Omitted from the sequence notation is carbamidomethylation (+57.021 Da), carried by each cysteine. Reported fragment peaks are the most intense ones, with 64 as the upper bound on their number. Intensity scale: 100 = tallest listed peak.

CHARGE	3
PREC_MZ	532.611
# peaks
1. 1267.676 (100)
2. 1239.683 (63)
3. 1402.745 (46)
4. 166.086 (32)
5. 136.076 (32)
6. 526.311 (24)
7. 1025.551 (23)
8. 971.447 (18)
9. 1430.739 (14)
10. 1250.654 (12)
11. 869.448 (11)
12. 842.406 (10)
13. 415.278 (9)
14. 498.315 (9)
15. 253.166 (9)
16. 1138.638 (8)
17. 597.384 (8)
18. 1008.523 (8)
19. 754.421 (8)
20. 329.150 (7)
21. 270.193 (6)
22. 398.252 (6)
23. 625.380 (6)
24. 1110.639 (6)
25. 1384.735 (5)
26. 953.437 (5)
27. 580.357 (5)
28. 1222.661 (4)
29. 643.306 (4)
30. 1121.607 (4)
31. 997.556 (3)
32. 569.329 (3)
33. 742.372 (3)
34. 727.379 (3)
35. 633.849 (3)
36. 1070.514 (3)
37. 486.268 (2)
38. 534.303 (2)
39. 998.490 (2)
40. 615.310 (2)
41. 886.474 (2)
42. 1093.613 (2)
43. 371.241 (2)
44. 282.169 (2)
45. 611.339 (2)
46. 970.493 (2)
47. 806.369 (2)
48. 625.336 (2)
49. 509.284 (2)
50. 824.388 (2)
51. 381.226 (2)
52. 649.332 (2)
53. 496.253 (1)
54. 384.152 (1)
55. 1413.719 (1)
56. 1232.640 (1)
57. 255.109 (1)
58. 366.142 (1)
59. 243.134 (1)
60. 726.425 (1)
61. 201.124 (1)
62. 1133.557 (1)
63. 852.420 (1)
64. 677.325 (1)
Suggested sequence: LRQQVEDRLEYF, probability 0.99
Elemental formula: C71H110N20O22
Intensity explained: 87%
Bond coverage: 10 of 11
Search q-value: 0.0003
Protein's organism: Caenorhabditis elegans
Precursor neutral mass: 1594.811 Da
Explained peaks: y1 = 166.086, y2 = 329.150, y5 = 727.379, y6 = 842.406, y7 = 971.447, y8 = 1070.514, b2 = 270.193, b3 = 398.252, b4 = 526.311, b5 = 625.380, b6 = 754.421, b7 = 869.448, b8 = 1025.551, b9 = 1138.638, b10 = 1267.676, b11 = 1430.739, y6-18 = 824.388, y7-18 = 953.437, b2-17 = 253.166, b3-17 = 381.226, b4-17 = 509.284, b7-17 = 852.420, b8-17 = 1008.523, b9-17 = 1121.607, b10-17 = 1250.654, b10-18(2+) = 625.336, b11-17 = 1413.719, a4 = 498.315, a5 = 597.384, a6 = 726.425, a8 = 997.556, a9 = 1110.639, a10 = 1239.683, a11 = 1402.745, internal-LE = 243.134, immonium Y = 136.076

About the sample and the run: Sample from Caenorhabditis elegans. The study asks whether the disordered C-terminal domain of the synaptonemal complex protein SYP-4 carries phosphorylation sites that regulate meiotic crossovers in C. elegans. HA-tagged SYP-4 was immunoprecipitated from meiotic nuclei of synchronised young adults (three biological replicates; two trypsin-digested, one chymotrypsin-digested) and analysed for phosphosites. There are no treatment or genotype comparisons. The sample: strain: syp-4::ha(ie29); gfp::cosa-1(meIs8); genotype: HA-tagged SYP-4, GFP-tagged COSA-1; material: meiotic nuclei from germline; time: young adult (48 hours after L1); medium: peptone-enriched nematode growth medium with E. coli OP50; treatment: bait: anti-HA antibody (SYP-4::HA); extract: anti-HA immunoprecipitation, in-gel digestion. The protease used was chymotrypsin.